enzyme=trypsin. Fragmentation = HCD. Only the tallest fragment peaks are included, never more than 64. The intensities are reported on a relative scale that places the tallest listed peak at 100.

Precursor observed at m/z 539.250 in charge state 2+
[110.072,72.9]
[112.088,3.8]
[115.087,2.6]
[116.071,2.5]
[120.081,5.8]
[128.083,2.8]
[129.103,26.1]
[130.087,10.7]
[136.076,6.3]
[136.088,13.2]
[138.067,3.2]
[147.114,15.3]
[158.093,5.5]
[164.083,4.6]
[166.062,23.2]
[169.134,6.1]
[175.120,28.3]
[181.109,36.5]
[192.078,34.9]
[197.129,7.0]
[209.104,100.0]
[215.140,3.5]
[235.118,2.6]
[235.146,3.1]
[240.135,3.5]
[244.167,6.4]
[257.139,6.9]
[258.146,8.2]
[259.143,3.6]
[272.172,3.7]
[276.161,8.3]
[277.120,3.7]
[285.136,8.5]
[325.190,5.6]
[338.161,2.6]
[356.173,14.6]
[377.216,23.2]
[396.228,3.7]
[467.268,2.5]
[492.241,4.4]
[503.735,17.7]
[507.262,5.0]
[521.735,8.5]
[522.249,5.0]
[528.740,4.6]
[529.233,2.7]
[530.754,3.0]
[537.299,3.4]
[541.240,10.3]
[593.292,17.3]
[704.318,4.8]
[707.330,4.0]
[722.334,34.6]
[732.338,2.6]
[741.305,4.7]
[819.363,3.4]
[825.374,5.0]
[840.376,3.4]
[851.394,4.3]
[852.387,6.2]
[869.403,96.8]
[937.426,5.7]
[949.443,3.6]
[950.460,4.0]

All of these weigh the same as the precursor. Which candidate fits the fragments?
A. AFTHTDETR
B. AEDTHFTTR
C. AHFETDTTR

AHFETDTTR, labeled C. b and y ions that find a matching peak: 2 for A, 3 for B and 9 for C.

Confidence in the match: very high, 99%
Annotated peaks:
110.072 imm H
112.088 imm R-NH3
120.081 imm F
158.093 y1-NH3
175.120 y1
181.109 a2
209.104 b2
257.139 HF-CO internal
259.143 y2-NH3
277.120 FE internal
285.136 HF internal
338.161 b3-H2O
356.173 b3
377.216 y3
492.241 y4
503.735 y8++
593.292 y5
704.318 y6-H2O
722.334 y6
851.394 y7-H2O
869.403 y7